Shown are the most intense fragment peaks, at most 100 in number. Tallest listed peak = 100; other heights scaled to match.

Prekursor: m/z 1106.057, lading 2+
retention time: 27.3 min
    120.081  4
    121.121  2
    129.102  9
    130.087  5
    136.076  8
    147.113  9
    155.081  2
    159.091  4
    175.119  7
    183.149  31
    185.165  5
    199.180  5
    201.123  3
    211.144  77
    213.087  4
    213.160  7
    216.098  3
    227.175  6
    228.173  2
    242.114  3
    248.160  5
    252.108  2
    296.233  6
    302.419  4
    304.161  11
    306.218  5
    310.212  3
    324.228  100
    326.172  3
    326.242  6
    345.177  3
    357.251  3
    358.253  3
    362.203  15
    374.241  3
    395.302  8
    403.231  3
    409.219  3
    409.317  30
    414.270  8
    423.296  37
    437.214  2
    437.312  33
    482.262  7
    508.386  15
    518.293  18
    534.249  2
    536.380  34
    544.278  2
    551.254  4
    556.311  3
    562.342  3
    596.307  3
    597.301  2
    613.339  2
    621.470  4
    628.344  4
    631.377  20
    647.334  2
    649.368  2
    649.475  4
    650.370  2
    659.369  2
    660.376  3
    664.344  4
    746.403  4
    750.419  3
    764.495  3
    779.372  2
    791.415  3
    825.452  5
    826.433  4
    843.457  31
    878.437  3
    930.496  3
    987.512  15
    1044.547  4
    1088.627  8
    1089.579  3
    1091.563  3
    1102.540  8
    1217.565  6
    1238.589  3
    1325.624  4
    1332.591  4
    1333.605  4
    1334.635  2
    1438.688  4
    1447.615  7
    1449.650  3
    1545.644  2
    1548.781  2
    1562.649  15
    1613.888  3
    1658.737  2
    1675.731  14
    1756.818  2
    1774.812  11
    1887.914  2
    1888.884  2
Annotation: 147.11 [y1 +K]; 248.16 [y2 +T]; 362.20 [y3 +N]; 518.29 [y4 +K[Formyl]]; 631.38 [y5 +L]; 746.40 [y6 +D]; 843.46 [y7 +P]; 930.50 [y8 +S]; 987.51 [y9 +G]; 1102.54 [y10 +D]; 1217.57 [y11 +D]; 1332.59 [y12 +D]; 1447.62 [y13 +D]; 1562.65 [y14 +D]; 1675.73 [y15 +I]; 1774.81 [y16 +V]; 211.14 [b2 +LP]; 324.23 [b3 +L]; 437.31 [b4 +I]; 536.38 [b5 +V]; 764.50 [b7 +ID]; 129.10 [y1-H2O]; 130.09 [y1-NH3]; 345.18 [y3-NH3]; 825.45 [y7-H2O]; 826.43 [y7-NH3]; 306.22 [b3-H2O]; 1091.56 [b10-H2O]; 183.15 [a2]; 296.23 [a3]; 409.32 [a4]; 508.39 [a5]; 185.17 [internal IV-CO]; 199.18 [internal LI-CO]; 213.09 [internal PD]; 213.16 [internal IV]; 216.10 [internal NT]; 227.18 [internal LI]; 242.11 [internal GSP]; 326.17 [internal PDL]; 326.24 [internal LIV]; 423.30 [internal PLIV]; 482.26 [internal PDLK[Formyl]]; 596.31 [internal PDLK[Formyl]N]; 1333.61 [y12 M+1]
Shortlist: {"LPLIVIDDDDDGSPDLK[Formyl]NTK": "90%"}
Molecular formula: C95H155N23O37; Monoisotopic mass: 2210.0954 Da; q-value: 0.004; Source protein: Germ cell nuclear acidic protein (Gcna, A0A1D9BZF0); Species: Mus musculus; Stretches of unproven order: L1-P2

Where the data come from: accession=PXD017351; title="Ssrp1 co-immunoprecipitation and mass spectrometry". Source species: Mus musculus. Sample conditions: strain: E14 embryonic stem cells; material: cells; treatment: control: 3HA tag only (empty pCAG-3HA); extract: anti-HA immunoprecipitation. Cleaved with trypsin. Run on Q Exactive, fragmented with HCD.